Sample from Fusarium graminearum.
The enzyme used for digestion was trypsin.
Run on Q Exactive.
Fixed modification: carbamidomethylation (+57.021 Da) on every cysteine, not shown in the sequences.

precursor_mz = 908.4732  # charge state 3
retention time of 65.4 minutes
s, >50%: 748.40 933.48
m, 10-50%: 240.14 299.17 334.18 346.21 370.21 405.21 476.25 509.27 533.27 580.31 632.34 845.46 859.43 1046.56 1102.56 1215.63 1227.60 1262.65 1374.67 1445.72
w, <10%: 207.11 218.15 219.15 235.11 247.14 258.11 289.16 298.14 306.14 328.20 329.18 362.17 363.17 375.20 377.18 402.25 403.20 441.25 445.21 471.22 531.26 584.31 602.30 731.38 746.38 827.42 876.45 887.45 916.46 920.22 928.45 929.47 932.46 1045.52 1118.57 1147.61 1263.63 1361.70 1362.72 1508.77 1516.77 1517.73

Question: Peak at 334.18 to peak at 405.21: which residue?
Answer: The residue matching the gap of 71.03 is alanine (A), residue mass 71.04.

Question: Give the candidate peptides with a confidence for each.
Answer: AVYAAGVNVQEIFVDTIGQPAAYQAK, 0.99

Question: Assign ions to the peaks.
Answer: 207.11 -> int(YA-CO); 218.15 -> y2; 219.15 -> int(FV-CO); 235.11 -> int(YA); 240.14 -> int(PAA); 247.14 -> int(FV); 258.11 -> int(QE); 299.17 -> int(IGQ); 306.14 -> int(YAA); 328.20 -> y3-H2O; 329.18 -> y3-NH3; 334.18 -> b3; 346.21 -> y3; 362.17 -> int(FVD); 363.17 -> int(AYQ); 370.21 -> int(GVNV); 403.20 -> int(PAAY); 405.21 -> b4; 441.25 -> int(VNVQ); 471.22 -> int(NVQE); 476.25 -> b5; 509.27 -> y4; 531.26 -> int(PAAYQ); 533.27 -> b6; 580.31 -> y5; 602.30 -> int(PAAYQA); 632.34 -> b7; 731.38 -> y7-NH3; 746.38 -> b8; 748.40 -> y7; 845.46 -> b9; 859.43 -> y8-NH3; 876.45 -> y8; 916.46 -> y9-NH3; 933.48 -> y9; 1046.56 -> y10; 1102.56 -> b11; 1147.61 -> y11; 1215.63 -> b12; 1262.65 -> y12; 1361.70 -> y13; 1362.72 -> b13; 1508.77 -> y14

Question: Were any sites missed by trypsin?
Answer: No.

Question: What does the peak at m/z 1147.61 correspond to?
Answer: The identity of the m/z 1147.61 peak is y11: the last 11 residues (TIGQPAAYQAK), charge 1+.

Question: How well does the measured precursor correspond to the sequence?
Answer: Computed m/z 908.4728, giving +0.4 ppm error.